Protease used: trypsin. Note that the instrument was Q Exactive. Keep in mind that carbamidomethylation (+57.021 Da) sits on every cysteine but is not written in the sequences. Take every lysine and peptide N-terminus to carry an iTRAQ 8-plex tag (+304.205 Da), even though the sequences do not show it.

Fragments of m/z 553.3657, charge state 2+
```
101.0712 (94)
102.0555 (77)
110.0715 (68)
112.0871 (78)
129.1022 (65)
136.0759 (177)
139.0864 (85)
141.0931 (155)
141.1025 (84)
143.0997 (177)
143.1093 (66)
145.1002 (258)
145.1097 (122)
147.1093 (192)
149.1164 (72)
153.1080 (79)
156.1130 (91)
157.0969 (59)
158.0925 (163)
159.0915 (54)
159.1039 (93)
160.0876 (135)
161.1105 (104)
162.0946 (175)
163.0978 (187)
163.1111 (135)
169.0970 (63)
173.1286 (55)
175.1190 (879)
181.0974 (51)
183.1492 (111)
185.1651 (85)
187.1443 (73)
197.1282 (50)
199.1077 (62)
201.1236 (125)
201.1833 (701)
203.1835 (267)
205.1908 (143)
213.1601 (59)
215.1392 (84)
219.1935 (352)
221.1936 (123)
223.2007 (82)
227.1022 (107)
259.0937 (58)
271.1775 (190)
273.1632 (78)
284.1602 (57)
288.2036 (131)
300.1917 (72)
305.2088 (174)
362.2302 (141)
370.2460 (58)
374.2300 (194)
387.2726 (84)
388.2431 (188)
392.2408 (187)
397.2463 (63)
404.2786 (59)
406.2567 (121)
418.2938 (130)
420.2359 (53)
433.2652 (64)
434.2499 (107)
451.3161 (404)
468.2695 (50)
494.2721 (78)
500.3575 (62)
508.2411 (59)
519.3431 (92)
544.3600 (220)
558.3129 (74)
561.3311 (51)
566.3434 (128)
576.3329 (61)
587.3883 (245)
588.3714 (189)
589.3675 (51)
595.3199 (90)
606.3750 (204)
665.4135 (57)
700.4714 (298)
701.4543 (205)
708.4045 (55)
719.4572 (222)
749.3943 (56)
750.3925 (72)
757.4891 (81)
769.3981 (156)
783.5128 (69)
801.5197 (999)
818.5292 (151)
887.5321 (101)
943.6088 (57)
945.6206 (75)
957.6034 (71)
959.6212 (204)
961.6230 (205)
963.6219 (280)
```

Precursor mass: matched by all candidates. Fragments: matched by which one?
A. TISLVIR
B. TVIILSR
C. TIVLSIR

Option A.

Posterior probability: 99%
Matched peaks: imm. R-NH3 = 112.0871, y1-NH3 = 158.0925, y1 = 175.1190, y2-NH3 = 271.1775, y2 = 288.2036, int(SLV) = 300.1917, y3-NH3 = 370.2460, y3 = 387.2726, b1 = 406.2567, y4 = 500.3575, b2 = 519.3431, precursor-H2O 2+ = 544.3600, y5 = 587.3883, b3-H2O = 588.3714, b3 = 606.3750, y6 = 700.4714, b4-H2O = 701.4543, b4 = 719.4572, b5 = 818.5292